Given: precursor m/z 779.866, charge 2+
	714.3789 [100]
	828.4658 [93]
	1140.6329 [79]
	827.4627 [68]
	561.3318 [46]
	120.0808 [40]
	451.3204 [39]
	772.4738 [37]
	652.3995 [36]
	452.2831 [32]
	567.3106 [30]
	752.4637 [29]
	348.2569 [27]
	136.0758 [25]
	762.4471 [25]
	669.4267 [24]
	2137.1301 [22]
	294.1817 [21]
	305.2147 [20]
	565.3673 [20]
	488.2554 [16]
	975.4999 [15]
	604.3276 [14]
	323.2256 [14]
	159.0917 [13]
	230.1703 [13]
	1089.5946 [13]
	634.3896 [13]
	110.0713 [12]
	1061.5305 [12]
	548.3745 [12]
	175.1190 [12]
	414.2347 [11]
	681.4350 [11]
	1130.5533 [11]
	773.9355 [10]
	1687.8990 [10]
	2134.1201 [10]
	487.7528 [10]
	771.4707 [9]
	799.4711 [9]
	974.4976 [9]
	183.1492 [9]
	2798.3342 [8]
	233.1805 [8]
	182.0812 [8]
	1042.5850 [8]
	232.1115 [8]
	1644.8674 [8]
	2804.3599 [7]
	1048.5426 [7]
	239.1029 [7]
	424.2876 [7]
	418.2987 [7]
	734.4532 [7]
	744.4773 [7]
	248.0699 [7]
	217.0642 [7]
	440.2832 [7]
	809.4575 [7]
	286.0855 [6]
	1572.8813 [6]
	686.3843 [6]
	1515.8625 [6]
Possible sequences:
* [TMTpro]-FDFLM[Oxidation]SC[Carbamidomethyl]VGY - 99%
Intensity explained: 31%; Protein match: Sodium- and chloride-dependent GABA transporter 1 (Slc6a1, P23978); Residues: 51-60; Taxon: Rattus norvegicus; Specificity: one end was not made by the enzyme; Stretches of unproven order: C7-V8
Marked peaks: 120.0808: Imm-F, 136.0758: Imm-Y, 182.0812: y1+, 239.1029: y2+, 305.2147: cleaved tag, 424.2876: a1+, 452.2831: b1+, 567.3106: b2+, 686.3843: a3+, 714.3789: b3+, 799.4711: a4+, 809.4575: b4-H2O+, 827.4627: b4+, 974.4976: b5+, 1061.5305: b6+

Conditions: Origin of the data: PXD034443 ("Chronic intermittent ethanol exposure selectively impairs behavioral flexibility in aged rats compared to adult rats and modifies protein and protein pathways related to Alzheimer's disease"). Sample species: Rattus norvegicus. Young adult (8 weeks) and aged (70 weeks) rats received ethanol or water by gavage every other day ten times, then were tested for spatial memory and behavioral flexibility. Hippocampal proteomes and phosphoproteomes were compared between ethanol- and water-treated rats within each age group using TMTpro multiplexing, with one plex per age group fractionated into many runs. Sample conditions: material: hippocampus; time: aged (70 weeks old at start); tmt mix: ethanol gavage and water gavage rats; fraction: 15. Protease used: trypsin. MS/MS acquired on Q Exactive HF.